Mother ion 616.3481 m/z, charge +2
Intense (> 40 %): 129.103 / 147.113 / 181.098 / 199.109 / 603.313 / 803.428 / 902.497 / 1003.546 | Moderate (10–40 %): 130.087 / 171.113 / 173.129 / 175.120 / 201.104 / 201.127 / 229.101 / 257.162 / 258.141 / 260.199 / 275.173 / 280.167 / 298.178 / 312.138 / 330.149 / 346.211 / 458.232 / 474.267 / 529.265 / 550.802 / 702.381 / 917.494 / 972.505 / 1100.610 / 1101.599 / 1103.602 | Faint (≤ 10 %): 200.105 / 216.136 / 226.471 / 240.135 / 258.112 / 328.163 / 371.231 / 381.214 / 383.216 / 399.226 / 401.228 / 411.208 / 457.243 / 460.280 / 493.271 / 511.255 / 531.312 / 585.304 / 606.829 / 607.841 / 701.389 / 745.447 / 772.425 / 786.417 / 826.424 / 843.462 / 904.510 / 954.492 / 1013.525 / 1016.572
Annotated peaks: 147.113 y1 | 260.199 y2 | 460.280 y4 | 531.312 y5 | 745.447 y7 | 917.494 y9 | 1016.572 y10 | 1103.602 y11 | 216.136 b2 | 701.389 b7 | 772.425 b8 | 843.462 b9 | 972.505 b10 | 129.103 y1-H2O | 130.087 y1-NH3 | 371.231 y3-H2O | 199.109 b2-NH3 | 298.178 b3-NH3 | 954.492 b10-H2O | 607.841 prec-NH3 2+
Best candidate: KSVGDLTAAELK [99%]
PTMs: none
Molecular formula: C53H94N14O19
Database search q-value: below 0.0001
Observed mass: 1230.682 Da

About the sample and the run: Digest: trypsin. Fragmentation mode: HCD.